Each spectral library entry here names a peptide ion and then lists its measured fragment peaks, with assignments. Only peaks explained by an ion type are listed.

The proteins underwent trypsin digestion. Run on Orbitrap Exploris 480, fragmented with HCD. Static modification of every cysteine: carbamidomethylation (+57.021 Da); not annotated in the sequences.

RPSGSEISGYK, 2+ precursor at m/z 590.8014
102.05 11 [imm E]
129.10 73 [y_1-H2O]
130.09 39 [y_1-NH3]
136.08 99 [imm Y]
147.11 100 [y_1]
310.18 28 [y_2]
367.20 32 [y_3]
454.23 28 [y_4]
581.80 44 [parent-H2O 2+]
582.28 27 [parent-NH3 2+]
614.29 57 [b_6]
796.39 13 [b_8-H2O]
871.43 98 [b_9]
1024.49 27 [y_10]
1034.49 78 [b_10]
Posterior probability: 0.99

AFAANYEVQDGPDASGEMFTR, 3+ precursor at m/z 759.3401
101.07 17 [imm Q]
120.08 42 [imm F]
136.08 35 [imm Y]
175.12 20 [y_1]
191.12 36 [a_2]
213.09 24 [internal PD]
219.11 39 [b_2]
244.09 16 [internal QD]
270.11 20 [internal DGP]
290.15 37 [b_3]
423.24 15 [y_3]
554.28 24 [y_4]
555.75 21 [y_10 2+]
638.29 15 [b_6]
683.32 18 [y_5]
740.34 77 [y_6]
750.30 16 [b_7-NH3]
767.34 17 [b_7]
827.37 100 [y_7]
898.40 43 [y_8]
1013.43 24 [y_9]
1110.49 32 [y_10]
1167.51 25 [y_11]
1282.53 25 [y_12]
Posterior probability: 0.99

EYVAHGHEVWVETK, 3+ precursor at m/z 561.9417
102.05 48 [a_1]
110.07 62 [imm H]
129.10 64 [y_1-H2O]
130.09 31 [y_1-NH3]
136.08 46 [imm Y]
147.11 59 [y_1]
159.09 40 [imm W]
248.16 96 [y_2]
265.12 100 [a_2]
293.11 31 [b_2]
359.19 22 [y_3-H2O]
377.20 23 [y_3]
453.20 37 [b_8-H2O 2+]
476.27 32 [y_4]
611.30 42 [y_10 2+]
646.82 45 [y_11 2+]
662.35 59 [y_5]
696.36 43 [y_12 2+]
761.42 27 [y_6]
890.46 26 [y_7]
1004.46 23 [b_9-H2O]
1084.54 25 [y_9]
Posterior probability: 0.99